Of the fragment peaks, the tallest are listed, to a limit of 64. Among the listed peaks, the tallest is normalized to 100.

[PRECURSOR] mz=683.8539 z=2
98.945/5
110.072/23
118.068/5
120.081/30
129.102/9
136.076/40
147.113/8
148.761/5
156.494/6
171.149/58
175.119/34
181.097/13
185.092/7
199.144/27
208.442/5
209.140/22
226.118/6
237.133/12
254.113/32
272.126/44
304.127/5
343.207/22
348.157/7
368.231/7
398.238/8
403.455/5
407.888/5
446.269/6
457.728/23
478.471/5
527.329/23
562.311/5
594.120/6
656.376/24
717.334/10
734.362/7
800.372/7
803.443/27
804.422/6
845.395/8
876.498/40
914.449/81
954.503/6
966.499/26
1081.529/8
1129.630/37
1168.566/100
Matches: {"VVSDYFEALPAR": "almost certain"}
Modifications: none
Elemental formula: C63H95N15O19
Monoisotopic mass: 1365.6929 Da
Backbone bonds with an ion: 8 of 11
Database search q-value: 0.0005
Organism: Verticillium dahliae
Measured neutral mass: 1365.693 Da
Assignments:
175.119  y1
343.207  y3
527.329  y5
656.376  y6
803.443  y7
966.499  y8
1081.529  y9
1168.566  y10
199.144  b2
171.149  a2
348.157  FEA internal
120.081  imm. F
136.076  imm. Y

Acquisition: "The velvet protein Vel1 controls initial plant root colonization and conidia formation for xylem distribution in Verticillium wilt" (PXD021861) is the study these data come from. The sample comes from Verticillium dahliae JR2. Experimental condition: strain: JR2; material: mycelium; medium: potato dextrose medium; time: 72 h growth; extract: GFP-Trap affinity pull-down. Proteins were subjected to digestion with trypsin. Spectra from Q Exactive HF. These are deconvoluted peaks, so an ion of higher charge, the precursor included, can appear at its 1+ m/z.